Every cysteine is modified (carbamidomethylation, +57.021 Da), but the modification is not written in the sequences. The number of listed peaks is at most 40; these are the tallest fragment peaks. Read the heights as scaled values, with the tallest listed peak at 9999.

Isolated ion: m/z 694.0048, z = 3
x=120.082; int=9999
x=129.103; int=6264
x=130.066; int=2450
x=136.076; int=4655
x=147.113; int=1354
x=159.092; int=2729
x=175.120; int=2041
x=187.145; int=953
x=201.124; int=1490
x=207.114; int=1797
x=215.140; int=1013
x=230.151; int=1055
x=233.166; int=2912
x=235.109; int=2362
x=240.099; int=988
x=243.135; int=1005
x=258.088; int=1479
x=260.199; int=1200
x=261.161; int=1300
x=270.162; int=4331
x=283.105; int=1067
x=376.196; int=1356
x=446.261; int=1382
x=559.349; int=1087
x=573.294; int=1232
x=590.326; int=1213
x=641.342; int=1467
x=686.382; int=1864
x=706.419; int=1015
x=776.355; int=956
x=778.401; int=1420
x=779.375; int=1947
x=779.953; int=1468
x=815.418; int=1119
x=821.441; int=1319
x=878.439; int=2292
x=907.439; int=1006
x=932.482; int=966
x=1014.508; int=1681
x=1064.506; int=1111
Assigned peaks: imm(F) at 120.08 | y1-H2O at 129.10 | imm(Y) at 136.08 | y1 at 147.11 | a2 at 207.11 | b2 at 235.11 | y2 at 260.20 | y4 at 446.26 | y5 at 559.35 | y6 at 706.42 | y7 at 821.44 | y8-H2O at 932.48 | y9 at 1064.51
First choice: YAVFGYVTDNEDFLADLK
Confidence: 90%
PTMs: none
Monoisotopic mass: 2078.9837 Da
Error: +4.3 ppm
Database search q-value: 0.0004
Stretches of unproven order: Y1-A2, V3-D9, N10-E11, A15-D16

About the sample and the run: In terms of species, the sample is from Arabidopsis thaliana. Conditions of this sample: strain: Col-0; genotype: wild type; material: seedlings (cotyledons); treatment: none (no lincomycin); time: 6 days after sowing; extract: soluble protein fraction. Proteins were digested with trypsin. For these measurements the instrument was Q Exactive.